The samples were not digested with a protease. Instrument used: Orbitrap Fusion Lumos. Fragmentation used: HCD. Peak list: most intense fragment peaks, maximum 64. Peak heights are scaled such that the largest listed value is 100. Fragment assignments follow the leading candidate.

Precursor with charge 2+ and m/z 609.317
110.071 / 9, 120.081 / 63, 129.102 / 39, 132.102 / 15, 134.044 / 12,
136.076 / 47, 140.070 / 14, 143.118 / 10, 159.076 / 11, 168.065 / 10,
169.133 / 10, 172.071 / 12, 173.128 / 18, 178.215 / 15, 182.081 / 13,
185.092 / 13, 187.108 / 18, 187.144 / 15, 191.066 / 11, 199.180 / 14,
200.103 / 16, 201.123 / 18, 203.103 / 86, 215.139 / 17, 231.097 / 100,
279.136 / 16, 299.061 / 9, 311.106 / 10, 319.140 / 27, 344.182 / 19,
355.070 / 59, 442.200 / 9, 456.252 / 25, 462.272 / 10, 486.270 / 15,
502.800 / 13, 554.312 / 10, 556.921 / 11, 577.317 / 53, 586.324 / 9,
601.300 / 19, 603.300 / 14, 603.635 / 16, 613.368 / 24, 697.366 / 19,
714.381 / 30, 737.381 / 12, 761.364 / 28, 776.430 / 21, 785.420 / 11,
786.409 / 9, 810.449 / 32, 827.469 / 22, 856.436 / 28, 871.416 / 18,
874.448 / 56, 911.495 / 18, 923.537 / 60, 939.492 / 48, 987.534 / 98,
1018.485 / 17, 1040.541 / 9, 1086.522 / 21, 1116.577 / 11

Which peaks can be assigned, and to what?
132.102 (y1) | 279.136 (y2) | 442.200 (y3) | 761.364 (y5) | 874.448 (y6) | 987.534 (y7) | 1116.577 (y8) | 231.097 (b2) | 344.182 (b3) | 613.368 (b5) | 776.430 (b6) | 939.492 (b7) | 1086.522 (b8) | 215.139 (y2-CH4SO) | 697.366 (y5-CH4SO) | 810.449 (y6-CH4SO) | 923.537 (y7-CH4SO) | 203.103 (a2) | 911.495 (a7) | 577.317 (precursor-CH4SO++) | 136.076 (Y immonium)

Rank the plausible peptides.
TELLRYYM[+15.9949]L
Match probability: 0.99

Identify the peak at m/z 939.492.
At m/z 939.492: b7, corresponding to the first 7 residues (TELLRYY), charge 1+.

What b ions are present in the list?
b2, b3, b5, b6, b7 and b8.

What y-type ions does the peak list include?
y1, y2, y3, y5, y6, y7 and y8.